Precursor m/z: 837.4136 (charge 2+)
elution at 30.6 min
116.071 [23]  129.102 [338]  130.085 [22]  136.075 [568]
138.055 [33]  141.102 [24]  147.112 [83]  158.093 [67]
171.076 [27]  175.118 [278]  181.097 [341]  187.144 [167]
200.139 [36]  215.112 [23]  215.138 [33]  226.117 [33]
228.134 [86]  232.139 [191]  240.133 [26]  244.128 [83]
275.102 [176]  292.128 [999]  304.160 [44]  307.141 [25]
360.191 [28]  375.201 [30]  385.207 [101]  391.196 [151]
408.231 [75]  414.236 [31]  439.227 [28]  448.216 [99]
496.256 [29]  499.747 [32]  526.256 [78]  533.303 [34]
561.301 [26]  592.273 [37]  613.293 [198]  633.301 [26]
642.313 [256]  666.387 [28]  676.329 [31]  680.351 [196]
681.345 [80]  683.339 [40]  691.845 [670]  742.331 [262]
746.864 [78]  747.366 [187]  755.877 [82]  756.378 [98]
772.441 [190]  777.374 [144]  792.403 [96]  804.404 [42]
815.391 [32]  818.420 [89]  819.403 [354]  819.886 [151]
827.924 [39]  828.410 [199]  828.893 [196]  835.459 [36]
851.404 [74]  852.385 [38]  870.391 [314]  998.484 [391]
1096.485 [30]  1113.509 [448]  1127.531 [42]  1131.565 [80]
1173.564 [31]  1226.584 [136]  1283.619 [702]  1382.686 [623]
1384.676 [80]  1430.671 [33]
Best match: YQVGLDKQESSTYR
Estimated confidence: confident
Theoretical neutral mass: 1672.8057 Da
Precursor mass error: +4.2 ppm
Share of listed intensity explained: 70%
Bond coverage: 12 of 13
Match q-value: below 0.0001
Order not shown by the fragments: T12-Y13
Ion assignments: 175.118 is y1 +R, 439.227 is y3 +TY, 526.256 is y4 +S, 613.293 is y5 +S, 742.331 is y6 +E, 870.391 is y7 +Q, 998.484 is y8 +K, 499.747 is y8^2, 1113.509 is y9 +D, 1226.584 is y10 +L, 1283.619 is y11 +G, 642.313 is y11^2, 1382.686 is y12 +V, 691.845 is y12^2, 755.877 is y13^2 +Q, 292.128 is b2 +YQ, 391.196 is b3 +V, 448.216 is b4 +G, 561.301 is b5 +L, 676.329 is b6 +D, 158.093 is y1-NH3, 852.385 is y7-H2O, 1096.485 is y9-NH3, 633.301 is y11-H2O^2, 683.339 is y12-NH3^2, 746.864 is y13-H2O^2, 747.366 is y13-NH3^2, 275.102 is b2-NH3, 533.303 is a5, 828.410 is precursor-H2O^2, 828.893 is precursor-NH3^2, 200.139 is QV-CO internal, 228.134 is QV internal, 244.128 is DK internal, 385.207 is VGLD internal, 414.236 is GLDK internal, 136.075 is imm(Y), 756.378 is y13^2 13C

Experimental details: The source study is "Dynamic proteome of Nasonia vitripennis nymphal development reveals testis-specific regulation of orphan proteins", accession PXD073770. Material from Nasonia vitripennis was analysed. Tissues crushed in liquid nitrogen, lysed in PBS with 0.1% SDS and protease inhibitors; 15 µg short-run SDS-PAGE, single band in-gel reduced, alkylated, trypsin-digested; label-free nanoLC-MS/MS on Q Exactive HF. Peptides were produced with trypsin as the protease. Spectrometer: Q Exactive HF.